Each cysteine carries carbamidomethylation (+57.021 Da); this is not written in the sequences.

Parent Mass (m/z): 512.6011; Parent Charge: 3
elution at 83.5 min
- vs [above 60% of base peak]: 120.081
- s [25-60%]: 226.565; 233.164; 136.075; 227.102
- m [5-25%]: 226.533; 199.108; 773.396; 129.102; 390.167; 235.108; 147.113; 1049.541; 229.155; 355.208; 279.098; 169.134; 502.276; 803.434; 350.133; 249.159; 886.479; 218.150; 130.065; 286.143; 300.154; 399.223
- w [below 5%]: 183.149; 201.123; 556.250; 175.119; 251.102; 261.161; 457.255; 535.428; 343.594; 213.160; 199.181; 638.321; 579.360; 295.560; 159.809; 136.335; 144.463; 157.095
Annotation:
Imm-F 120.081
a2 233.164
Imm-Y 136.075
internal PE 227.102
internal PE-CO 199.108
y7 773.396
y1-H2O 129.102
internal PEY 390.167
y1 147.113
y9 1049.541
y3 355.208
y4 502.276
y8 886.479
y2 218.150
y2-NH3 201.123
b2 261.161
y11²⁺ 638.321
Potential peptides:
1. LFPEYLGDVFHAK 0.99
PTMs: none
Elemental formula: C75H106N16O19
Theoretical neutral mass: 1534.7820 Da
Error: -0.4 ppm
Matched intensity: 58%
Backbone bonds with an ion: 8 of 12
Observed mass: 1534.781 Da

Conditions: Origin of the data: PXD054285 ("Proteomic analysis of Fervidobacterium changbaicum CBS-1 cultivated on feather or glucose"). Sample from Fervidobacterium changbaicum. Recorded for this sample: strain: CBS-1; genome: CP026721. Protease: trypsin. The peptides were measured on Orbitrap Exploris 480.